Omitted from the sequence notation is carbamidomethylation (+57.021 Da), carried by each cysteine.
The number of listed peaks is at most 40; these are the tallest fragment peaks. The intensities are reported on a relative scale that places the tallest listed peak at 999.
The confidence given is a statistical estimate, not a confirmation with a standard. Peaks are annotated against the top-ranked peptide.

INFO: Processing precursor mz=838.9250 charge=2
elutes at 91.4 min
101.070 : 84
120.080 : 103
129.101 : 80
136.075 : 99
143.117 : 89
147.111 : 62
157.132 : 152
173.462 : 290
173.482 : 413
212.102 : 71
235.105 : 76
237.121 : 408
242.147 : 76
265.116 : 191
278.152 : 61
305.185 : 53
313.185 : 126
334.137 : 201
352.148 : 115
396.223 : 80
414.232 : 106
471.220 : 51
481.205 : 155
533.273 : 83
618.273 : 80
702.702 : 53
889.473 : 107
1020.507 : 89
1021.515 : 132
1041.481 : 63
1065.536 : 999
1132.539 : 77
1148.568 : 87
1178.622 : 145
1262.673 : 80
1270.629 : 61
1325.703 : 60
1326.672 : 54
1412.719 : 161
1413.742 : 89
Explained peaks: 147.111 -> y1 +K | 1065.536 -> y9 | 533.273 -> y9(2+) | 1178.622 -> y10 +L | 1412.719 -> y12 +SF | 265.116 -> b2 +TY | 352.148 -> b3 +S | 129.101 -> y1-H2O | 334.137 -> b3-H2O | 481.205 -> b4-H2O | 237.121 -> a2 | 235.105 -> internal SF | 618.273 -> internal PEYLD | 120.080 -> F immonium | 136.075 -> Y immonium
Peptide call: TYSFLPEYLDSTLK (0.90)
Calculated mass: 1675.8345 Da | Error: +0.6 ppm | Cleavages seen: 5 of 13 | Protein match: Leukocyte elastase inhibitor (ROHU_020623, A0A498NC80) | Species: Labeo rohita | Residues whose order the peaks leave open: T1-Y2, P6-L13

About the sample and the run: Organism of origin: Labeo rohita. The digesting enzyme was trypsin. The fragmentation method was HCD, and the measurements were made on Orbitrap Fusion.